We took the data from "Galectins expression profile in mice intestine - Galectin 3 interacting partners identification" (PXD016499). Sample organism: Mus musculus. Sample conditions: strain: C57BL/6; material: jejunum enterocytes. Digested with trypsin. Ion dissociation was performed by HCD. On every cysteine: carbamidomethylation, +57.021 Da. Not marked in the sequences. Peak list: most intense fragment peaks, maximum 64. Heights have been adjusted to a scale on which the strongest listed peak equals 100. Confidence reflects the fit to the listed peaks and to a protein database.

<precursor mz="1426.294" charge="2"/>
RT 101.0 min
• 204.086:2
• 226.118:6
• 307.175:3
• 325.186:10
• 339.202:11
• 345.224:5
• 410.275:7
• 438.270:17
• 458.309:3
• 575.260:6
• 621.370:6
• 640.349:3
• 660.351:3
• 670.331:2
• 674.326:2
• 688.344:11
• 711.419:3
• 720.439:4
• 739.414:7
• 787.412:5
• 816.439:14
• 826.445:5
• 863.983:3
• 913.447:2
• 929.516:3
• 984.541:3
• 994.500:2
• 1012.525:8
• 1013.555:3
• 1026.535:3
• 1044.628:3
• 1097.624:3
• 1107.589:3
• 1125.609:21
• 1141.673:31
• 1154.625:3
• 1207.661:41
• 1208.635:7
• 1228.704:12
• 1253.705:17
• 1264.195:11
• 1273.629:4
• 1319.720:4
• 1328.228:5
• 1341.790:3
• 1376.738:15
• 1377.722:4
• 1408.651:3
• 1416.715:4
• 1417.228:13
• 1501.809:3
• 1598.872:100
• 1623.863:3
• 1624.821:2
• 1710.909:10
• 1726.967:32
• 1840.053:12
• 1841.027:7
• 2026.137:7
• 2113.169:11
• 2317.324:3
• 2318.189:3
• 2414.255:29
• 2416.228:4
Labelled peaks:
mz,ion
345.224,y3
458.309,y4
621.370,y5
720.439,y6
1044.628,y9
1141.673,y10
1228.704,y11
1341.790,y12
1501.809,y13
1598.872,y14
1726.967,y15
863.983,y15 2+
1840.053,y16
2026.137,y17
2113.169,y18
1207.661,y21 2+
1264.195,y22 2+
1328.228,y23 2+
325.186,b3
438.270,b4
739.414,b7
826.445,b8
1012.525,b9
1125.609,b10
1253.705,b11
1623.863,b14
1710.909,b15
1319.720,y23-NH3 2+
307.175,b3-H2O
1107.589,b10-H2O
410.275,a4
711.419,a7
226.118,int. PQ
339.202,int. PQL
575.260,int. PGFSW
640.349,int. PQLPGF
688.344,int. PGFSWI
Candidate: VPQLPGFSWIKPCLSPPNIVYIGLR
Probability: 99%
Alternatives: -
Mods: only the fixed ones; Calculated monoisotopic mass: 2850.5619 Da; Matched intensity: 75%; Cleavages seen: 17 of 24; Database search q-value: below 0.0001; Source protein: Arginase-2, mitochondrial (Arg2, O08691); Location: 175-199; Taxon: Mus musculus; Neutral mass: 2850.573 Da; Residues whose order the peaks leave open: V1-P2, P5-F7, P17-I19, G23-R25